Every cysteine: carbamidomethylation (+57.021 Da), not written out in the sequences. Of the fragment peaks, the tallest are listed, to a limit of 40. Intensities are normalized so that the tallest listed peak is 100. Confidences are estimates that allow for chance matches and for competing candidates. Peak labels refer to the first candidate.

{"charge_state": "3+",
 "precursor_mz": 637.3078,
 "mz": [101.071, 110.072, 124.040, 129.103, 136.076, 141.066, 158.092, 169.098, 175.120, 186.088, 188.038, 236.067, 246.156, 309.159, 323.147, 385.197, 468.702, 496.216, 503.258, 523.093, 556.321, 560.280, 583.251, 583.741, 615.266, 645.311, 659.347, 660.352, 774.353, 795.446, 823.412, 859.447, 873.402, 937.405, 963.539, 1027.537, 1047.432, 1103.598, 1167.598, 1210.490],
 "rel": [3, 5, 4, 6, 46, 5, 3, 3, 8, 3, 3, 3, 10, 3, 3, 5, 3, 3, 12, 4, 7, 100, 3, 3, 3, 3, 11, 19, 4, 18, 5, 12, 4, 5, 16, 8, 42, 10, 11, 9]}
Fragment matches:
385.197 b_3+
645.311 b_5+
774.353 b_6+
129.103 y_1-H2O+
560.280 y_10-NH3++
873.402 b_15-H2O++
136.076 imm(Y)
Candidates, best first: {"RNNPYEGM[+15.9949]TAEEIKNK": "tentative, 60%"}

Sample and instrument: The sample under study is from Trypanosoma brucei. Proteins were proteolysed with trypsin. Instrument: Q Exactive. Processing: isotope clusters collapsed and converted to charge 1; other peaks left as measured.